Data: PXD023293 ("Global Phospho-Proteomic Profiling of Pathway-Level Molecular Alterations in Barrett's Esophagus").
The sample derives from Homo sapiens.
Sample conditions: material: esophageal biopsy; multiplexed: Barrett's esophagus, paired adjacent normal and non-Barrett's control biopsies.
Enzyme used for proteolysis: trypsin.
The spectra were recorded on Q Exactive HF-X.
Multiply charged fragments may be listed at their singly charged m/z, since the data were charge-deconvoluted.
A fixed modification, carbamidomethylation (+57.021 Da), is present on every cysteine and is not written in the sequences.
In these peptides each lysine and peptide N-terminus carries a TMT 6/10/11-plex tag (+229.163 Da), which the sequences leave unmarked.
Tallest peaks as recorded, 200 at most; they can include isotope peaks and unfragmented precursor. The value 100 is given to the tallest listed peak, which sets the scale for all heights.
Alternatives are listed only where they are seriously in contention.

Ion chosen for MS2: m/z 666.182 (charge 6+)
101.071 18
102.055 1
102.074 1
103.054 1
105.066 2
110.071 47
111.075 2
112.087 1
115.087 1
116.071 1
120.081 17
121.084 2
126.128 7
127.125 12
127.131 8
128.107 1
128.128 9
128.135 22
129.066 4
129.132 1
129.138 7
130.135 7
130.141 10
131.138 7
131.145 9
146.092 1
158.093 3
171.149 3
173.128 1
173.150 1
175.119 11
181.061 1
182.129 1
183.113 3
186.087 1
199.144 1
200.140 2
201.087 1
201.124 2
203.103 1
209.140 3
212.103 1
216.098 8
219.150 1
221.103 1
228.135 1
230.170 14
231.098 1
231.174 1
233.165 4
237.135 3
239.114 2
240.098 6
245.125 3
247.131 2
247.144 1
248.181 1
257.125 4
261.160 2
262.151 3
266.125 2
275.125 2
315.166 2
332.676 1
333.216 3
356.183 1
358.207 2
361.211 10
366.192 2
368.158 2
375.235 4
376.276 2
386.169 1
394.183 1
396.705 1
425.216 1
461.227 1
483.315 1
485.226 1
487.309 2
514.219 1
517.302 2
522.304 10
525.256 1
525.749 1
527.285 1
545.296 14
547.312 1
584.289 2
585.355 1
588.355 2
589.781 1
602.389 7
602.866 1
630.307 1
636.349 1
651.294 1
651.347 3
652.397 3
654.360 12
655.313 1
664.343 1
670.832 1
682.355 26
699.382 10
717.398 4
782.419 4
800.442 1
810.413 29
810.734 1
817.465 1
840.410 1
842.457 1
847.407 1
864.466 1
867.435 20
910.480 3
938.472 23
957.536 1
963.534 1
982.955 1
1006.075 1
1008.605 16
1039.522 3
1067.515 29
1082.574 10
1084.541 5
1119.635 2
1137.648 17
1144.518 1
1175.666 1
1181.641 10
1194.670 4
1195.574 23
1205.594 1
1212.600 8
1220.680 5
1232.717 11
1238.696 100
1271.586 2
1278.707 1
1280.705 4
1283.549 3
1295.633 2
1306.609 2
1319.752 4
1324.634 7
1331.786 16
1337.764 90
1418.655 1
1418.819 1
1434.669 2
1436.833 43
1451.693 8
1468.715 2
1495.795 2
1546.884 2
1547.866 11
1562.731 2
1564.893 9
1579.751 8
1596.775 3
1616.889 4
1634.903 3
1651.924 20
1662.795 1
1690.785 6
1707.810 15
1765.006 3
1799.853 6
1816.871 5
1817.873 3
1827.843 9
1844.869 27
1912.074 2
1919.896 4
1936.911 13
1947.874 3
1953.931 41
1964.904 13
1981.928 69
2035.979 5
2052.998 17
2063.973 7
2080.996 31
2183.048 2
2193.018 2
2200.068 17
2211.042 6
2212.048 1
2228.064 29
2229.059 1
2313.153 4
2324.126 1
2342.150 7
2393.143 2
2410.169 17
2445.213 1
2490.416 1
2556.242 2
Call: MPSHQGAEQQQQQHHVFISQVVTEKEFLSR
ID confidence: confident, 99%
Could also be: nothing close
PTMs: only the fixed ones
Chemical formula: C169[13C]8H277N49[15N]2O52S
Calculated mass: 3991.0528 Da
Bond coverage: 27 of 29
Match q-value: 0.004
Protein match: Protein transport protein Sec31A (SEC31A, O94979)
Residues: 412-441
Measured neutral mass: 3991.048 Da
Interpreted peaks:
m/z 101.071: imm Q
m/z 102.055: imm E
m/z 102.074: imm Q M+1
m/z 110.071: imm H
m/z 111.075: imm H M+1
m/z 112.087: imm R-NH3
m/z 120.081: imm F
m/z 121.084: imm F M+1
m/z 126.128: reporter
m/z 127.125: reporter
m/z 127.131: reporter
m/z 128.128: reporter
m/z 128.135: reporter
m/z 129.066: int. GA
m/z 129.132: reporter
m/z 129.138: reporter
m/z 130.135: reporter
m/z 130.141: reporter
m/z 131.138: reporter
m/z 131.145: reporter
m/z 158.093: y1-NH3
m/z 171.149: int. VV-CO
m/z 173.128: int. IS-CO
m/z 175.119: y1
m/z 183.113: int. IS-H2O
m/z 186.087: int. QG
m/z 199.144: int. VV
m/z 200.140: int. QV-CO
m/z 201.087: int. AE
m/z 201.124: int. IS
m/z 203.103: int. TE-CO
m/z 209.140: int. HV-CO
m/z 216.098: int. SQ
m/z 219.150: int. VF-CO
m/z 228.135: int. QV
m/z 230.170: intact tag
m/z 231.098: int. TE
m/z 231.174: intact tag M+1
m/z 233.165: int. FI-CO
m/z 237.135: int. HV
m/z 245.125: y2-NH3
m/z 247.131: int. HH-CO
m/z 247.144: int. VF
m/z 257.125: int. QQ
m/z 261.160: int. FI
m/z 262.151: y2
m/z 266.125: int. HQ
m/z 275.125: int. HH
m/z 315.166: int. SQV
m/z 332.676: b4-H2O++
m/z 333.216: a1
m/z 358.207: y3-NH3
m/z 361.211: b1
m/z 368.158: int. EQQ-H2O
m/z 375.235: y3
m/z 386.169: int. EQQ
m/z 394.183: int. QQH
m/z 396.705: b5-H2O++
m/z 425.216: b6-H2O++
m/z 461.227: b7-NH3++
m/z 487.309: int. EK
m/z 517.302: a3
m/z 522.304: y4
m/z 525.256: b8-H2O++
m/z 525.749: b8-NH3++
m/z 527.285: b3-H2O
m/z 545.296: b3
m/z 588.355: int. TEK
m/z 589.781: b9-NH3++
m/z 651.347: y5
m/z 654.360: a4
m/z 664.343: b4-H2O
m/z 682.355: b4
m/z 717.398: int. TEKE
m/z 782.419: a5
m/z 810.413: b5
m/z 817.465: y12-H2O++
m/z 867.435: b6
m/z 910.480: a7
m/z 938.472: b7
m/z 982.955: b15-NH3++
m/z 1006.075: y15++
m/z 1008.605: y6
m/z 1039.522: a8
m/z 1067.515: b8
m/z 1119.635: y7-H2O
m/z 1137.648: y7
m/z 1195.574: b9
m/z 1205.594: b19-H2O++
m/z 1220.680: y8-H2O
m/z 1238.696: y8
m/z 1306.609: b10-NH3
m/z 1319.752: y9-H2O
m/z 1337.764: y9
m/z 1418.819: y10-H2O
m/z 1434.669: b11-NH3
m/z 1436.833: y10
m/z 1451.693: b11
m/z 1546.884: y11-H2O
m/z 1547.866: y11-NH3
m/z 1562.731: b12-NH3
m/z 1564.893: y11
m/z 1579.751: b12
m/z 1634.903: y12-NH3
m/z 1651.924: y12
m/z 1690.785: b13-NH3
m/z 1707.810: b13
m/z 1765.006: y13
m/z 1816.871: a14
m/z 1817.873: a14 M+1
m/z 1827.843: b14-NH3
m/z 1844.869: b14
m/z 1912.074: y14
m/z 1953.931: a15
m/z 1964.904: b15-NH3
m/z 1981.928: b15
m/z 2052.998: a16
m/z 2063.973: b16-NH3
m/z 2080.996: b16
m/z 2200.068: a17
m/z 2211.042: b17-NH3
m/z 2212.048: b17-NH3 M+1
m/z 2228.064: b17
m/z 2229.059: b17 M+1
m/z 2324.126: b18-NH3
m/z 2410.169: b19-H2O
m/z 2556.242: b20